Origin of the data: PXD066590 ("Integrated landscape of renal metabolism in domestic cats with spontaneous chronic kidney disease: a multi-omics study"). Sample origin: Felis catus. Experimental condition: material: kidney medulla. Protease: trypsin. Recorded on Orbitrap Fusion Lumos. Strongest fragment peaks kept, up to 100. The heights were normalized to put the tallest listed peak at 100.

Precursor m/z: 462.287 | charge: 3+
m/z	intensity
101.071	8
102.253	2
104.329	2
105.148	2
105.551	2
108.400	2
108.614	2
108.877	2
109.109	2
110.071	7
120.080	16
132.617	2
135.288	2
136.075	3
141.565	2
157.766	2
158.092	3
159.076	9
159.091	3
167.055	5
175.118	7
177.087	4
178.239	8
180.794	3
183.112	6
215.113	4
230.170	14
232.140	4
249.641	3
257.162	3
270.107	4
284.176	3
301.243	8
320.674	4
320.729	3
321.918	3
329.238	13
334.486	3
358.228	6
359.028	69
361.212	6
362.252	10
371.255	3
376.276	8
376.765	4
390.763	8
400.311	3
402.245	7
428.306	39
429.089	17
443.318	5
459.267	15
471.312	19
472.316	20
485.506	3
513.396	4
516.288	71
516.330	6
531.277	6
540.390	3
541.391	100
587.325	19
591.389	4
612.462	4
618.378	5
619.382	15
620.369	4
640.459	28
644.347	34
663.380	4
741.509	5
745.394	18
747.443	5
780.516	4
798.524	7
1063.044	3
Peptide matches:
  (tmt)-VVLVTGAGGGLGR [99%]
Intensity explained: 55%
Protein match: Ketoreductase domain-containing protein (HSD17B4, A0ABI7YHU8)
Protein's organism: Felis catus
Stretches of unproven order: G10-L11
Identified fragments:
m/z 158.092: y1-NH3
m/z 159.076: internal TG
m/z 175.118: y1
m/z 215.113: y2-NH3
m/z 230.170: cleaved tag
m/z 232.140: y2
m/z 301.243: a1
m/z 329.238: b1
m/z 400.311: a2
m/z 402.245: y4
m/z 428.306: b2
m/z 459.267: y5
m/z 513.396: a3
m/z 516.288: y6
m/z 541.391: b3
m/z 587.325: y7
m/z 612.462: a4
m/z 640.459: b4
m/z 644.347: y8
m/z 741.509: b5
m/z 745.394: y9
m/z 780.516: b6-H2O
m/z 798.524: b6